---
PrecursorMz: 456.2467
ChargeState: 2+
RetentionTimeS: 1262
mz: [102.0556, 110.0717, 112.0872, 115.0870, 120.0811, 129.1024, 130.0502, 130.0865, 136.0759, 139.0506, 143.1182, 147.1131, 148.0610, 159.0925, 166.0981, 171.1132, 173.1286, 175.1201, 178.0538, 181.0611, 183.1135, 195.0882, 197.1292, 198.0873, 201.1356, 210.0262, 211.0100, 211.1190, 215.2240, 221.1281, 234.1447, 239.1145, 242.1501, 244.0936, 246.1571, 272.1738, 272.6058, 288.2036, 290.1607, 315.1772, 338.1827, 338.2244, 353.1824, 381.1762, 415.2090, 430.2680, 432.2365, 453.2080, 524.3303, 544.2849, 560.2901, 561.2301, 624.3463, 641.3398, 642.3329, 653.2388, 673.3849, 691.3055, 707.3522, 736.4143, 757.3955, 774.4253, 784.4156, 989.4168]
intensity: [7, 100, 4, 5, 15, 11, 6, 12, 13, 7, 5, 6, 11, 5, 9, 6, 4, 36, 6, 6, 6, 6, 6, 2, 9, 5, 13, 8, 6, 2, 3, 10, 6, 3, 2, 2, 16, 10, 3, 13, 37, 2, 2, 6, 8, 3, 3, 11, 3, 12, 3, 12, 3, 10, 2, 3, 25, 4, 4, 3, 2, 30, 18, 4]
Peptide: HTLQWAR
Certainty: fair, 80%
Runners-up: HTIQWAR [speculative, 15%]
Observed mass: 910.479 Da
Peak labels under the best match: 110.07 [imm H]; 112.09 [imm R-NH3]; 159.09 [imm W]; 175.12 [y1]; 211.12 [a2]; 239.11 [b2]; 246.16 [y2]; 415.21 [y3-NH3]; 432.24 [y3]; 560.29 [y4]; 673.38 [y5]; 757.40 [y6-NH3]; 774.43 [y6]

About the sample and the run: The specimen is from Mus musculus. Protease: trypsin. These spectra were measured on Q Exactive HF.